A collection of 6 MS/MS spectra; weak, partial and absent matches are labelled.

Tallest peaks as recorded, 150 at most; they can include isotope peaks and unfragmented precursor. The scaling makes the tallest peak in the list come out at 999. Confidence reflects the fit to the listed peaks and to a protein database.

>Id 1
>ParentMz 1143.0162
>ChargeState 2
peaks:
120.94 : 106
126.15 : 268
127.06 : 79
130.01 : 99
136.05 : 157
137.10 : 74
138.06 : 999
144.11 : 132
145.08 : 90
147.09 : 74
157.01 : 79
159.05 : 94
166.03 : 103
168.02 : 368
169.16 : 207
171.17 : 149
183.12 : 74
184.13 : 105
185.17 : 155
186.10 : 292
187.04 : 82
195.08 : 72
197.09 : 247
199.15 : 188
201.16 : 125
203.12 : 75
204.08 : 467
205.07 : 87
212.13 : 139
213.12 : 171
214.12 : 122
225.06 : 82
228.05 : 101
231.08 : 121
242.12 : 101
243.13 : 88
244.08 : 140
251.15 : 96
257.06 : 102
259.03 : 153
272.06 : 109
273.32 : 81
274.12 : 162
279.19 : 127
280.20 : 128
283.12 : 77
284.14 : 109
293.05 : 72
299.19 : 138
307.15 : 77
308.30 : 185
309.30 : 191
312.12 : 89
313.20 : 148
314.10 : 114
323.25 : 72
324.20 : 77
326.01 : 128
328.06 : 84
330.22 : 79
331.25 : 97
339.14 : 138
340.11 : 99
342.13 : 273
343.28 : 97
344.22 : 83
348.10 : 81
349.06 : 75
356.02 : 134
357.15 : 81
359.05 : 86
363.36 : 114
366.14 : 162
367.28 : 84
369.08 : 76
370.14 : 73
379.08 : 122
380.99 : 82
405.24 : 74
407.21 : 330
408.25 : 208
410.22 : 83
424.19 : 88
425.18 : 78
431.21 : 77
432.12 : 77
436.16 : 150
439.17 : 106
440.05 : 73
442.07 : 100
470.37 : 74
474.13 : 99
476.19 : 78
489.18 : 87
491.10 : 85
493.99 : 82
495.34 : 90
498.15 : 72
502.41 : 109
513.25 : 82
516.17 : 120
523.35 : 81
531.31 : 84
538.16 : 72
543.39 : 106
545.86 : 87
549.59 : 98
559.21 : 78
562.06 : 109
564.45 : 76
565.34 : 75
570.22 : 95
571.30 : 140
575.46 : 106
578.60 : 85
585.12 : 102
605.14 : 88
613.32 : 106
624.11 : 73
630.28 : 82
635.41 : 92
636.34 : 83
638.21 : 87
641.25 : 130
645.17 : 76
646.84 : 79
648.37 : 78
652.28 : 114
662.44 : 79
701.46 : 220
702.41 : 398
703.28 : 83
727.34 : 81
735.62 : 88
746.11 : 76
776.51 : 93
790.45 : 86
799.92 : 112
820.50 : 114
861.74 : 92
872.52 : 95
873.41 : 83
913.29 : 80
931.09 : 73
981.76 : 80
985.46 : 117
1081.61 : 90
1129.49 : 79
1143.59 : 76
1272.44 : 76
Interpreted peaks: -
First choice: no confident match
Measured neutral mass: 2284.018 Da

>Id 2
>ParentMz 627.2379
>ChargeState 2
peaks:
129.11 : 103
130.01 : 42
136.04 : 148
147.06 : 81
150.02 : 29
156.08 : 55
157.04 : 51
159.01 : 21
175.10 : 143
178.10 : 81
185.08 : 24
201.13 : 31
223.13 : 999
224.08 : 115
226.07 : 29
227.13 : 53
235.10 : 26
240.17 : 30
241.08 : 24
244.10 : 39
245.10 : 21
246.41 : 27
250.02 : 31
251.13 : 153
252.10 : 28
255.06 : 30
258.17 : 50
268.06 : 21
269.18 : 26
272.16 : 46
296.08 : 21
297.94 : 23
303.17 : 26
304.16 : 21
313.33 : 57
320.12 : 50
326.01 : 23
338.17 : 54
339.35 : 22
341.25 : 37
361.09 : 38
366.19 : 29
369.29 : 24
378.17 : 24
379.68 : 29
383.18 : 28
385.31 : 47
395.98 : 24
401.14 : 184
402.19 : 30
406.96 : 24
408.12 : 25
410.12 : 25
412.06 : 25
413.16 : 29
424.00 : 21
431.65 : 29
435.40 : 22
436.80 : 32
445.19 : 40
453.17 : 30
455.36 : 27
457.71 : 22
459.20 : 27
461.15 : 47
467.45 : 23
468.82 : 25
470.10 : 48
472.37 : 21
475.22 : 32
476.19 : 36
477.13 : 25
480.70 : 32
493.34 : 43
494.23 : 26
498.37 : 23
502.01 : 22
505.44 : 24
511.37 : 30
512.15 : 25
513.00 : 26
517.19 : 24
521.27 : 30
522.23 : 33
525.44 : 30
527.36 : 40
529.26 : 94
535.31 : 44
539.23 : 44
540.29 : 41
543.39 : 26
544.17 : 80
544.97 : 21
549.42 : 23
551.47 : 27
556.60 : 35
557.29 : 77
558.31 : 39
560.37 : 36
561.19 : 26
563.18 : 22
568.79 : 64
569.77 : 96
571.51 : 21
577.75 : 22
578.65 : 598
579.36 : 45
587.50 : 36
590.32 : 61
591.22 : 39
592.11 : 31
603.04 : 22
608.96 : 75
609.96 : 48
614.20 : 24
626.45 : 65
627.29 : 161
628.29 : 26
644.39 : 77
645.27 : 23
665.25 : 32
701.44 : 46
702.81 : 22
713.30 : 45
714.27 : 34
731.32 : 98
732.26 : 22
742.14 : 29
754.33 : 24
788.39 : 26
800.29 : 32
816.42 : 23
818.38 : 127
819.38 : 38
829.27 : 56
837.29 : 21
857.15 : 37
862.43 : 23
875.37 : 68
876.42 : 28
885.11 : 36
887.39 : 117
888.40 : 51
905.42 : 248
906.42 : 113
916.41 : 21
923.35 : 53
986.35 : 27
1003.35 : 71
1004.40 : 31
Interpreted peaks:
175.10	y_1
401.14	y_3
829.27	y_7
1003.35	y_9
251.13	b_2
338.17	b_3
557.29	y_5-H3PO4
731.32	y_7-H3PO4
818.38	y_8-H3PO4
905.42	y_9-H3PO4
320.12	b_3-H2O
223.13	a_2
578.65	parent-H3PO4^2
136.04	immonium Y
402.19	y_3 iso1
732.26	y_7-H3PO4 iso1
819.38	y_8-H3PO4 iso1
906.42	y_9-H3PO4 iso1
1004.40	y_9 iso1
First choice: SYSSSSSS(+79.97)PER
ID confidence: 95%
Close rivals: -
PTMs: phosphorylation on S8
Monoisotopic mass: 1252.4609 Da
Error: +0.3 ppm
Measured neutral mass: 1252.461 Da

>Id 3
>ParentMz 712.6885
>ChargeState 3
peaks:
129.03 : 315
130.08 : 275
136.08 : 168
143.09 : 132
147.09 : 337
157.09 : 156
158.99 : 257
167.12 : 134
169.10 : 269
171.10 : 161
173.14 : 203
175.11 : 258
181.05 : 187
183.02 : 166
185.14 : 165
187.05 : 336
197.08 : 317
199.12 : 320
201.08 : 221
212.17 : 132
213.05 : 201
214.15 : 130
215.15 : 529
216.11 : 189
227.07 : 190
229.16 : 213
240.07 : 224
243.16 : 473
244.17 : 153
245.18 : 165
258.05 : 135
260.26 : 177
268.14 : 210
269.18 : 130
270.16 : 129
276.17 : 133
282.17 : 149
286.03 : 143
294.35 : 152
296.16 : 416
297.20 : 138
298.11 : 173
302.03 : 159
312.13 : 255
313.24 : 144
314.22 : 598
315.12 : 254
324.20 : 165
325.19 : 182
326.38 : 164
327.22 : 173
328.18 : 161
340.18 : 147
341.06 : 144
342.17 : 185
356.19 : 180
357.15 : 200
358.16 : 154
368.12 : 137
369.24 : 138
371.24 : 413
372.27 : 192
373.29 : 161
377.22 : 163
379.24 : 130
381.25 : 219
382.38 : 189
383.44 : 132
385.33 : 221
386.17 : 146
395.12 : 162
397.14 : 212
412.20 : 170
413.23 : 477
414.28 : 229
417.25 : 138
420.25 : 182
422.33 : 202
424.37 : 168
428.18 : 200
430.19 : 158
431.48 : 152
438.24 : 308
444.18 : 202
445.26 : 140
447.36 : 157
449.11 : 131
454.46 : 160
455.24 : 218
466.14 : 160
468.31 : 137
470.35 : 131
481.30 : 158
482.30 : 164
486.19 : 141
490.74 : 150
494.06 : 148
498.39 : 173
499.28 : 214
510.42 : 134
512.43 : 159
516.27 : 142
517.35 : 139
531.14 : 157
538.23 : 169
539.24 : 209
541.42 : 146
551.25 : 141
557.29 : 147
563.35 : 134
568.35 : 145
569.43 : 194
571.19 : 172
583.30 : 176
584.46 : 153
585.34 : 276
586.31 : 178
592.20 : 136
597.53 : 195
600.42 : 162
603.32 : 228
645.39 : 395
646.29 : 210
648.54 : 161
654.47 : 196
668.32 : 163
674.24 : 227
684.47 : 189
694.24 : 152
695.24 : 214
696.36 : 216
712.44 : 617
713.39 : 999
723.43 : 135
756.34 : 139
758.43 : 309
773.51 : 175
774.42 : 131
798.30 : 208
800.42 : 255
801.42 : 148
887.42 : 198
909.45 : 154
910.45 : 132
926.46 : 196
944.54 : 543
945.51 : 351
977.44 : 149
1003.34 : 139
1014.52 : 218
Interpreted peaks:
147.09	y_1
260.26	y_2
516.27	y_4
645.39	y_5
758.43	y_6
887.42	y_7
944.54	y_8
243.16	b_2
342.17	b_3
455.24	b_4
324.20	b_3-H2O
215.15	a_2
314.22	a_3
646.29	y_5 iso1
945.51	y_8 iso1
First choice: EIVIS(+79.97)PASDTVGELEQQLK
ID confidence: 65%
Close rivals: EIVISPAS(+79.97)DTVGELEQQLK - 20%; EIVISPASDT(+79.97)VGELEQQLK - 15%
Same sequence; the site is what is uncertain.
Measured neutral mass: 2135.044 Da

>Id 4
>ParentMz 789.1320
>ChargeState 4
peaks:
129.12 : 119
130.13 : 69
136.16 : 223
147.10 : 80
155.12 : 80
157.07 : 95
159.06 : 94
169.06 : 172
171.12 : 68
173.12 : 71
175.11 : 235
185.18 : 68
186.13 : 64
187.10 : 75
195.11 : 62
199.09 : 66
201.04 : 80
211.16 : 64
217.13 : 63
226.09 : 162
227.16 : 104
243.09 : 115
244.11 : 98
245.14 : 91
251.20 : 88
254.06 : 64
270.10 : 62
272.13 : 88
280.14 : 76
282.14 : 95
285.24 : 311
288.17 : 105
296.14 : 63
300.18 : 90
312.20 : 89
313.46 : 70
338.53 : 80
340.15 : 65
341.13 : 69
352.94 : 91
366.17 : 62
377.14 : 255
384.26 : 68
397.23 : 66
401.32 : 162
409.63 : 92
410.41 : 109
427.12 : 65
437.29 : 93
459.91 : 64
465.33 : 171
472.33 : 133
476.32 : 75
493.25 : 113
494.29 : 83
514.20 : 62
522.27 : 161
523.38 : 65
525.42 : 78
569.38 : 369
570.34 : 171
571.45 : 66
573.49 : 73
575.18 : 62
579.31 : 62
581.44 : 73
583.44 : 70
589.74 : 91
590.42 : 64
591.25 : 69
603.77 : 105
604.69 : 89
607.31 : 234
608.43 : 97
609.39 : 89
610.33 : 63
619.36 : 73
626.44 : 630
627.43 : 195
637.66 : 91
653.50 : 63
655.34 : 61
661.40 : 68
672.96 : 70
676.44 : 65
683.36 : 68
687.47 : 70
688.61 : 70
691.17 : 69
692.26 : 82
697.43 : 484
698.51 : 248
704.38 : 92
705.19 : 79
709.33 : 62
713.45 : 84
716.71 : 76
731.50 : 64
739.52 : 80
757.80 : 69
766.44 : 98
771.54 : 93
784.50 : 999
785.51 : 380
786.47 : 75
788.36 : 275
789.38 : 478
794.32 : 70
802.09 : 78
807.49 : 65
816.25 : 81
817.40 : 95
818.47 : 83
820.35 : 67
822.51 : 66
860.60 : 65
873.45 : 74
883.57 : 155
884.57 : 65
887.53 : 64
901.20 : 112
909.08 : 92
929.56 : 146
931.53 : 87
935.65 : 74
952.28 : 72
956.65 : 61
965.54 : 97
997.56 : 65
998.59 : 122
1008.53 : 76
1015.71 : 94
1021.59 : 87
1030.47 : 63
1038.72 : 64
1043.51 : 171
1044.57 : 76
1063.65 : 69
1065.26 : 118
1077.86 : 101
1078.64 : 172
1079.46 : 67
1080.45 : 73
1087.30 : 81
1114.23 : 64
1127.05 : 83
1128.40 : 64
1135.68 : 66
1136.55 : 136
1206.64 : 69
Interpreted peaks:
175.11	y_1
288.17	y_2
401.32	y_3
472.33	y_4
569.38	y_5
285.24	y_5^2
626.44	y_6
697.43	y_7
784.50	y_8
883.57	y_9
997.56	y_10
243.09	b_2
493.25	b_4
607.31	b_6
704.38	b_7
352.94	b_7^2
929.56	b_9
1043.51	b_10
1206.64	b_11
603.77	b_11^2
816.25	b_15^2
766.44	y_8-H2O
713.45	y_14-H3PO4^2
901.20	b_17-H3PO4^2
1087.30	b_20-H3PO4^2
1127.05	b_20-H2O^2
465.33	b_9^2 or a_4
522.27	b_10^2 or a_5
136.16	immonium Y
570.34	y_5 iso1
627.43	y_6 iso1
698.51	y_7 iso1
785.51	y_8 iso1
884.57	y_9 iso1
1044.57	b_10 iso1
First choice: LEIHGGPPQNYISSHTS(+79.97)EENVSAGPAILR
ID confidence: 30%
Close rivals: LEIHGGPPQNYIS(+79.97)SHTSEENVSAGPAILR - 25%; LEIHGGPPQNYISS(+79.97)HTSEENVSAGPAILR - 25%; LEIHGGPPQNYISSHT(+79.97)SEENVSAGPAILR - 20%
Same sequence; the site is what is uncertain.
Measured neutral mass: 3152.499 Da

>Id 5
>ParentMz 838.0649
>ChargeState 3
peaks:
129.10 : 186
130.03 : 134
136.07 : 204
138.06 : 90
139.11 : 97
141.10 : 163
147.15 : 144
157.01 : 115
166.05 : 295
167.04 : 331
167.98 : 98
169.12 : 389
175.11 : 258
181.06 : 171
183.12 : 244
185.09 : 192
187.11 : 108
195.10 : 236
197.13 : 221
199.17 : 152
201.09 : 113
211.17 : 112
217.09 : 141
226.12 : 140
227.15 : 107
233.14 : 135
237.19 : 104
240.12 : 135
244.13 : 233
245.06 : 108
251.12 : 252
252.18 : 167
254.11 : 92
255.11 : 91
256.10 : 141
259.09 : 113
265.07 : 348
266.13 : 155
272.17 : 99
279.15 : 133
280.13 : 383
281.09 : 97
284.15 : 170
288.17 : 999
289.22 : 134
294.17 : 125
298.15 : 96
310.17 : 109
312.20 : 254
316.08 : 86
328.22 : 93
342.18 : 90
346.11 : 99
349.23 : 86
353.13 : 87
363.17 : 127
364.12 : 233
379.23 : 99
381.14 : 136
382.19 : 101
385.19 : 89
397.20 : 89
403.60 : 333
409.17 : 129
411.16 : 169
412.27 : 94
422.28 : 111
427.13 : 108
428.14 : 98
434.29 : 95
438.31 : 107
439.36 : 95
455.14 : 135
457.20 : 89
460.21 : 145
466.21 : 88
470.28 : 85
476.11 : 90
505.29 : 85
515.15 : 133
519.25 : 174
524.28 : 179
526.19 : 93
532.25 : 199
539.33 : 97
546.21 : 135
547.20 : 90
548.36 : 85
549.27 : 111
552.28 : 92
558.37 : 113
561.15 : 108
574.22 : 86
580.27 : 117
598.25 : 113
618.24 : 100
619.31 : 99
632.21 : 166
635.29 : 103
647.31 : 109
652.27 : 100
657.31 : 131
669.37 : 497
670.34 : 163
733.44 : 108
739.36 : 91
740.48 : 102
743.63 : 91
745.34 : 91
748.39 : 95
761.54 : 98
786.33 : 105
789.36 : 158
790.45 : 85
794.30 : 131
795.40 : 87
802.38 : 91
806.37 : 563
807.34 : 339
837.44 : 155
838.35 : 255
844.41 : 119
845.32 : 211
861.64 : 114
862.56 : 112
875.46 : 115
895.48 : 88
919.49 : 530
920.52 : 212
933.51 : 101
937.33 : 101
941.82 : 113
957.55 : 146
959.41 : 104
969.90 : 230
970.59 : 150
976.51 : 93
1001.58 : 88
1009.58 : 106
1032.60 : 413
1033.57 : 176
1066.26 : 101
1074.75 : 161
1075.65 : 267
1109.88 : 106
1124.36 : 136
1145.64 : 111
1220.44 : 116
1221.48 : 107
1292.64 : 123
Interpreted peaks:
175.11	y_1
288.17	y_2
532.25	y_4
669.37	y_5
806.37	y_6
403.60	y_6^2
919.49	y_7
1032.60	y_8
1145.64	y_9
1292.64	y_10
197.13	b_2
364.12	b_3
574.22	b_5
1220.44	b_11
385.19	y_3-H2O
652.27	y_5-NH3
346.11	b_3-H2O
363.17	b_4-H3PO4
657.31	b_6-H2O
635.29	b_12-H3PO4^2
748.39	b_14-H3PO4^2
169.12	a_2
670.34	y_5 iso1
807.34	y_6 iso1
920.52	y_7 iso1
1033.57	y_8 iso1
1221.48	b_11 iso1
First choice: VPS(+79.97)PLTDEEGDFILIHHEDLR
ID confidence: 95%
Close rivals: -
PTMs: phosphorylation on S3
Monoisotopic mass: 2511.1683 Da
Error: +1.8 ppm
Measured neutral mass: 2511.173 Da

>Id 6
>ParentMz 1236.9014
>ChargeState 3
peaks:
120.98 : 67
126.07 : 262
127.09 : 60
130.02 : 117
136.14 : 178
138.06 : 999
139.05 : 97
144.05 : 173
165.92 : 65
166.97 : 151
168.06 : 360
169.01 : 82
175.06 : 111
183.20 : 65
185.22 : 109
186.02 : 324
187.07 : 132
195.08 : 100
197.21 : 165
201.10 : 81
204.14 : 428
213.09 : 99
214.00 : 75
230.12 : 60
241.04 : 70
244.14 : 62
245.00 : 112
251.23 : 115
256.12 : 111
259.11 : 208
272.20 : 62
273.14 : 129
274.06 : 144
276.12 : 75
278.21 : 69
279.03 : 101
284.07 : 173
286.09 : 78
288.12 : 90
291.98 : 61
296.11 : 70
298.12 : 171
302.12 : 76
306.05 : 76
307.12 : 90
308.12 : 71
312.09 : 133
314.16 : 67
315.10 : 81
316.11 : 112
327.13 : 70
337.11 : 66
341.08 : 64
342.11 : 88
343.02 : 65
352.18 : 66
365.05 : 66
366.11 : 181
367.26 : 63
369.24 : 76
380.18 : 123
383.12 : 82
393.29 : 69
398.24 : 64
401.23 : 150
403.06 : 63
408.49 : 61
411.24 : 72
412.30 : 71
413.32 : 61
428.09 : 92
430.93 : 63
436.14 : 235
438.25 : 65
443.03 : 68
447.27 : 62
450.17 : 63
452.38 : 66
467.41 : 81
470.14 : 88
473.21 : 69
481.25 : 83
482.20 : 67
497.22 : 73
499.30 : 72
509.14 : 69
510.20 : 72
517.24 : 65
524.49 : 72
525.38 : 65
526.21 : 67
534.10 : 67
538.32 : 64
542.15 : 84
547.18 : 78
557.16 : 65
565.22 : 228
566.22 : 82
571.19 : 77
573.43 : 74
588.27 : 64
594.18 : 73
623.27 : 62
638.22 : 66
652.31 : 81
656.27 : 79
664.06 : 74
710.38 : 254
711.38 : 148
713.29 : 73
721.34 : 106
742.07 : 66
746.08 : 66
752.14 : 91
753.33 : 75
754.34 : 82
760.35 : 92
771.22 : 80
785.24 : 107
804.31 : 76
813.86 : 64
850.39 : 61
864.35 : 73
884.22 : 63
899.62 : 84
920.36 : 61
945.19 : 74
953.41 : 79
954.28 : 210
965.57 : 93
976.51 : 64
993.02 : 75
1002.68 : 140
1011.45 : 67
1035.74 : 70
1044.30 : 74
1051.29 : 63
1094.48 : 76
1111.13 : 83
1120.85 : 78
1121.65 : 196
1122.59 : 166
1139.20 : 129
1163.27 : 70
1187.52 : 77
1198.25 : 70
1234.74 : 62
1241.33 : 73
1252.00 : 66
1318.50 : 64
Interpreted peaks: -
First choice: no confident match
Measured neutral mass: 3707.682 Da

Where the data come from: The specimen is from Mus musculus. The experiment used Orbitrap Fusion Lumos as its mass spectrometer. Fragment masses are of low resolution, good to about 0.5 m/z.